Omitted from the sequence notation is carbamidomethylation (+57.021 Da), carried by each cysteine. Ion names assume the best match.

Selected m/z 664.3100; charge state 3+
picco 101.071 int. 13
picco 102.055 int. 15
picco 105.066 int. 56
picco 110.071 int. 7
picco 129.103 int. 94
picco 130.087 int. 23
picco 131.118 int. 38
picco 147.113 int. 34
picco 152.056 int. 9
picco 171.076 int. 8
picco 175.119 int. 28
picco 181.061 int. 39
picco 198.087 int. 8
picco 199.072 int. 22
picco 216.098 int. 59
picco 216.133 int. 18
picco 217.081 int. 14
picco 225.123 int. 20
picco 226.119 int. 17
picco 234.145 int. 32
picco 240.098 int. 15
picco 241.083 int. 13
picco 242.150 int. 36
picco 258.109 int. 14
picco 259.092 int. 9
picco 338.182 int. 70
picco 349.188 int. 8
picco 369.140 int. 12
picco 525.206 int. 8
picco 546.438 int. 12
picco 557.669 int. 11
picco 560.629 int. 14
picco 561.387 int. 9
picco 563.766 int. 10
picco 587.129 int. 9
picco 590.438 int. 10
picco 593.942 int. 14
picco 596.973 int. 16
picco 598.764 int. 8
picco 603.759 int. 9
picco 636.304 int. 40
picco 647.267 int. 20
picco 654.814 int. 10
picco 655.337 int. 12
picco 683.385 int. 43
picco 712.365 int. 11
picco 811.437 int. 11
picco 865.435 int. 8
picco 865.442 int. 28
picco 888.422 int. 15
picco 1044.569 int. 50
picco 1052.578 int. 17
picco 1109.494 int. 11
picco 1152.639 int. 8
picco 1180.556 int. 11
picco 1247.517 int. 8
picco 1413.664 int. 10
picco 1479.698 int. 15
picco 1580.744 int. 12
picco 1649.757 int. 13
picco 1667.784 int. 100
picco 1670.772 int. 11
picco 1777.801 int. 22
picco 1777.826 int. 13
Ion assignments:
147.113: y1+ +K
234.145: y2+ +S
1044.569: y10+
888.422: y16++
216.098: b2+ +SQ
129.103: y1-H2O+
130.087: y1-NH3+
216.133: y2-H2O+
198.087: b2-H2O+
199.072: b2-NH3+
101.071: imm Q
102.055: imm E
Best hit: SQSEEQEEPAKTDQAVSK
Assignment confidence: 60%
Alternatives: none
Precursor neutral mass: 1989.908 Da

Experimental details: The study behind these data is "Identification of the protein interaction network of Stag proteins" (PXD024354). Taxonomy: Homo sapiens. Recorded for this sample: strain: HCT116 RAD21-mAID-mClover OsTIR1; material: chromatin-bound protein immunoprecipitate. The peptides come from proteins digested with trypsin. Acquisition instrument: Q Exactive. Fragments with a clear isotope pattern were recalculated as singly charged ions.